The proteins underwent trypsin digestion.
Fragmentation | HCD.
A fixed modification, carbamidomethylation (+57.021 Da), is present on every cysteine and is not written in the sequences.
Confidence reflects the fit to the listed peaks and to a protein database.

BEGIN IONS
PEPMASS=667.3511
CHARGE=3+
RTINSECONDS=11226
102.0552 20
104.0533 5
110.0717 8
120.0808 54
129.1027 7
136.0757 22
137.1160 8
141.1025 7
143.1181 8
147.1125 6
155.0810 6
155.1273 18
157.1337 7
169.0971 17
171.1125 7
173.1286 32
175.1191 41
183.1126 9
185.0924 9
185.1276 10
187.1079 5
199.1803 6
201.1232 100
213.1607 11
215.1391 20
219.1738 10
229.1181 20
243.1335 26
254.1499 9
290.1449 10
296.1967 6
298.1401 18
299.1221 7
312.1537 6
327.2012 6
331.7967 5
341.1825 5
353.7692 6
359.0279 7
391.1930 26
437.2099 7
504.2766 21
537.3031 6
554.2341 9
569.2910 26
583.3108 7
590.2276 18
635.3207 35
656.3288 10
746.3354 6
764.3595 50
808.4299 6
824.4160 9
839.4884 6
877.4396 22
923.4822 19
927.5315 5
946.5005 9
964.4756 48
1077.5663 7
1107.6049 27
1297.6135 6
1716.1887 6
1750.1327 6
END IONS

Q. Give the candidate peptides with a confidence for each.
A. LSDPGVSPAVLSLEMLTDR
Confidence: very strong, 99%

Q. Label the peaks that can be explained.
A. 201.1232 (b2+); 764.3595 (y6+); 964.4756 (y8+); 175.1191 (y1+); 635.3207 (y5+); 173.1286 (a2+); 569.2910 (b6+); 243.1335 (int LE); 391.1930 (y3+); 877.4396 (y7+); 504.2766 (y4+); 215.1391 (int LT); 102.0552 (imm E); 923.4822 (b10+); 298.1401 (b3-H2O+); 169.0971 (int PA); 213.1607 (int VL); 656.3288 (b7+); 290.1449 (y2+); 824.4160 (b9+); 185.0924 (int SP); 183.1126 (b2-H2O+); 254.1499 (int PGV); 143.1181 (int AV-CO); 1077.5663 (y9+); 171.1125 (int AV); 141.1025 (int PA-CO); 155.0810 (int PG); 341.1825 (int PGVS); 104.0533 (imm M); 187.1079 (int VS)

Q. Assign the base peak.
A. The peak at m/z 201.1232 belongs to b2+, i.e. the first 2 residues (LS), charge 1+.

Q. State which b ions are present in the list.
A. b2, b6, b7, b9 and b10.